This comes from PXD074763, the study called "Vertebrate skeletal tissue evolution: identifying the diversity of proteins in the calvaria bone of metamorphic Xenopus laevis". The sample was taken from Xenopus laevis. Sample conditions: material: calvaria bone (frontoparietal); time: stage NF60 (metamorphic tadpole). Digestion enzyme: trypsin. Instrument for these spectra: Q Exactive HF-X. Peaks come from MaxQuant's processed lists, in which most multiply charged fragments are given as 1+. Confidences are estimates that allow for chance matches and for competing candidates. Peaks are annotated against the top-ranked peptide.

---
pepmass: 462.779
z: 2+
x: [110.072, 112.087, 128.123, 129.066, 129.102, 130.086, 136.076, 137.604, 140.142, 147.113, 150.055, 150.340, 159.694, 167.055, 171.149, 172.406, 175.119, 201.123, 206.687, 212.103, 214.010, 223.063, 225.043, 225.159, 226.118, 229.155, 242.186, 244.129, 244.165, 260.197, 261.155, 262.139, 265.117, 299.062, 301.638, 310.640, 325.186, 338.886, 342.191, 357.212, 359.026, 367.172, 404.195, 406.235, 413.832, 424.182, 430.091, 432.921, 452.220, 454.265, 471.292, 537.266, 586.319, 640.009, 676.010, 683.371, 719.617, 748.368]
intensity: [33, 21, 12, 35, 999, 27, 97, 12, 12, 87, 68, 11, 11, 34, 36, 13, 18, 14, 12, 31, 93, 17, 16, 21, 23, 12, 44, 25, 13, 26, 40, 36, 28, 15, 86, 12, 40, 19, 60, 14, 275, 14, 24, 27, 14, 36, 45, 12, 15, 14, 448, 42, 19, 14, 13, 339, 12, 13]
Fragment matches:
147.113: y1
260.197: y2
471.292: y4
244.129: b2
454.265: b4
129.102: y1-H2O
130.086: y1-NH3
242.186: y2-H2O
226.118: b2-H2O
Matches:
#1 KDPLNPIK - very likely
#2 KDPLPNIK - long shot
These differ by one swap of neighbours.
Mods: none
Chemical formula: C42H73N11O12
Theoretical neutral mass: 923.5440 Da
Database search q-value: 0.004
Observed mass: 923.543 Da
Peptide ends: one end was not made by the enzyme